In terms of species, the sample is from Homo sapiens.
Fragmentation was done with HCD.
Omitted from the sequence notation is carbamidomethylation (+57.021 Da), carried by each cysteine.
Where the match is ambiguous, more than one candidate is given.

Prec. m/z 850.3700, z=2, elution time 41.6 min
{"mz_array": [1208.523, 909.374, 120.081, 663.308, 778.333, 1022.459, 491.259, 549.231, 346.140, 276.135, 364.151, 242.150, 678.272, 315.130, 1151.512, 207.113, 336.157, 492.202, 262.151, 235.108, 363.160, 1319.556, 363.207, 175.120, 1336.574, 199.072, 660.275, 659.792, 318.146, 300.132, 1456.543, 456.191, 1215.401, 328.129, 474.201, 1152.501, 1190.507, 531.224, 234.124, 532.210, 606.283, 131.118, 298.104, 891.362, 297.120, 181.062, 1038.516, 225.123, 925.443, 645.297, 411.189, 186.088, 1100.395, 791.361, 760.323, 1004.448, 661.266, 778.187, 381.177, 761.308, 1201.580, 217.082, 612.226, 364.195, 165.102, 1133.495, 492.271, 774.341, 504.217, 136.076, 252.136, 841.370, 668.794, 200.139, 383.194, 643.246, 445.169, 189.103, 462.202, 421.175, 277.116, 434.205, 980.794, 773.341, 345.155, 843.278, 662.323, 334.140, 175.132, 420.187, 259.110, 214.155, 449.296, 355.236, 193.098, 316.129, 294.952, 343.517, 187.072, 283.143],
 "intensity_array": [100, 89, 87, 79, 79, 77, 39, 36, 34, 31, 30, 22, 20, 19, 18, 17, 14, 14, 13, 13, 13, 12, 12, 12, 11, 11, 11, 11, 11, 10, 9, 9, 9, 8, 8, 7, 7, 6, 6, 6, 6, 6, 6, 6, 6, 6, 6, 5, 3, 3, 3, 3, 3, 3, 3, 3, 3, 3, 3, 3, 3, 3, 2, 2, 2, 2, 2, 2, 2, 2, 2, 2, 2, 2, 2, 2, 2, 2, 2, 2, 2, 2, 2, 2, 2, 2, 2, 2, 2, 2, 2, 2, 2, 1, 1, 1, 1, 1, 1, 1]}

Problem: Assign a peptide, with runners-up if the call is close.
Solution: (+42.01)-SSFQGELMDGDQTSR - 99%

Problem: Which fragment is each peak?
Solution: F immonium (120.081), y1 (175.120), int QG (186.088), int GE (187.072), b2-H2O (199.072), int SF-CO (207.113), b2 (217.082), int SF (235.108), y2 (262.151), int FQ (276.135), int QGE-H2O (297.120), int QGE (315.130), a3 (336.157), b3-H2O (346.140), b3 (364.151), int SFQG (420.187), int FQGE (462.202), b4-H2O (474.201), y4 (491.259), b5-H2O (531.224), b5-NH3 (532.210), b5 (549.231), y5 (606.283), y6-H2O (645.297), y12-H2O 2+ (659.792), y6 (663.308), y12 2+ (668.794), b6 (678.272), y7-H2O (760.323), y7-NH3 (761.308), b7-H2O (773.341), y7 (778.333), b7 (791.361), p-H2O 2+ (841.370), y8-H2O (891.362), y8 (909.374), y9-H2O (1004.448), y9 (1022.459), y10-H2O (1133.495), y10 (1151.512), y11-H2O (1190.507), y11 (1208.523), y12-NH3 (1319.556), y12 (1336.574)

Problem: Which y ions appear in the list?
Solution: y1, y2, y4, y5, y6, y7, y8, y9, y10, y11 and y12.

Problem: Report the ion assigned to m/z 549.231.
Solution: Ion: b5. m/z: 549.231. Corresponds to the first 5 residues (SSFQG), charge 1+.

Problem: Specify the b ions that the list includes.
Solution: b2, b3, b5, b6 and b7.